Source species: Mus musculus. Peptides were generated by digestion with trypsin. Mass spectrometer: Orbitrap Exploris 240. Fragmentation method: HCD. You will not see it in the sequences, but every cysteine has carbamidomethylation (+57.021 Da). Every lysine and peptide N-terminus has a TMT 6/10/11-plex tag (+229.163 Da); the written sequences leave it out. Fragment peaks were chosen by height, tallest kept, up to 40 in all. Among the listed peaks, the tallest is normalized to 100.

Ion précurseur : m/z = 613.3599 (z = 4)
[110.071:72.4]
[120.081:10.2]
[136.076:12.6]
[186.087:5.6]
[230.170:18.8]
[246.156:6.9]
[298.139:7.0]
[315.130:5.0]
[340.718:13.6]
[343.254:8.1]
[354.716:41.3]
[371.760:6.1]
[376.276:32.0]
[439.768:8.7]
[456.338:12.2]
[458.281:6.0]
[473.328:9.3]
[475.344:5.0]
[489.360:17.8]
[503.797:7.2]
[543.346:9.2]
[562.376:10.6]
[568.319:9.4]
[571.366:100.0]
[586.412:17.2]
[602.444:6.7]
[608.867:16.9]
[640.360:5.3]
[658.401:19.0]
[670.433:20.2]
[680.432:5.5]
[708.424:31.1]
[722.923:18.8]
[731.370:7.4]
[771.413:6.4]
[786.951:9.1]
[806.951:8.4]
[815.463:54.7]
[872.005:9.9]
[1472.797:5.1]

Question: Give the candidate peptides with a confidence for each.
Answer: ILDHLGQEVMTLERPLK (prob. 0.99)

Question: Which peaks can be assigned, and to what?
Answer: [(571.37, "b3"), (110.07, "H immonium"), (815.46, "y12 2+"), (354.72, "b4 2+"), (376.28, "y1"), (708.42, "b4"), (658.40, "y9 2+"), (230.17, "whole tag"), (722.92, "y10 2+"), (489.36, "y2"), (586.41, "y3"), (608.87, "y8 2+"), (456.34, "b2"), (872.01, "y13 2+"), (568.32, "b8 2+"), (543.35, "y7 2+"), (786.95, "y11 2+"), (439.77, "b6 2+"), (806.95, "y12-NH3 2+"), (343.25, "b1"), (503.80, "b7 2+"), (371.76, "y4 2+"), (186.09, "internal GQ"), (680.43, "a4"), (315.13, "internal GQE")]

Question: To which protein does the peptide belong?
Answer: Phospholipid scramblase 2 (Plscr2, Q9DCW2), residues 162 to 178.